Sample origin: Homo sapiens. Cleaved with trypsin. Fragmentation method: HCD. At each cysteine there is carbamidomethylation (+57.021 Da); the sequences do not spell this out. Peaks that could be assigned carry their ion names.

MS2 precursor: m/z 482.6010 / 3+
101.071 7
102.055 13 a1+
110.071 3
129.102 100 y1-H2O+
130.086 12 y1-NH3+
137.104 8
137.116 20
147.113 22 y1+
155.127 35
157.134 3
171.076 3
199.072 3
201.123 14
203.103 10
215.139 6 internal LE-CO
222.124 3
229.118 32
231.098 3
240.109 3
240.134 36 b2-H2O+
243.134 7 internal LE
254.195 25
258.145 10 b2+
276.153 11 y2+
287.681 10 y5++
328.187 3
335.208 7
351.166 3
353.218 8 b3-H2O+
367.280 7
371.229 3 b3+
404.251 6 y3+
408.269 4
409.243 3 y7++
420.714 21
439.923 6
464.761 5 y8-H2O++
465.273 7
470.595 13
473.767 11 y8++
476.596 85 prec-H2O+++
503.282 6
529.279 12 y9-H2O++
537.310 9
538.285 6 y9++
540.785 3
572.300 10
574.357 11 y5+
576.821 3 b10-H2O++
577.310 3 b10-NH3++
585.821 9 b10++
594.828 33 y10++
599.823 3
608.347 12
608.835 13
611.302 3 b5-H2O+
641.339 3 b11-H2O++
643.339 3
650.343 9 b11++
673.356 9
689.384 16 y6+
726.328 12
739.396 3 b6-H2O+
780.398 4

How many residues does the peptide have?
12 residues long.

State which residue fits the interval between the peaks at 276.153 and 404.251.
The residue matching the gap of 128.098 is lysine (K), residue mass 128.095.

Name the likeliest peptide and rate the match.
EKLEEKDGLKEK (99%)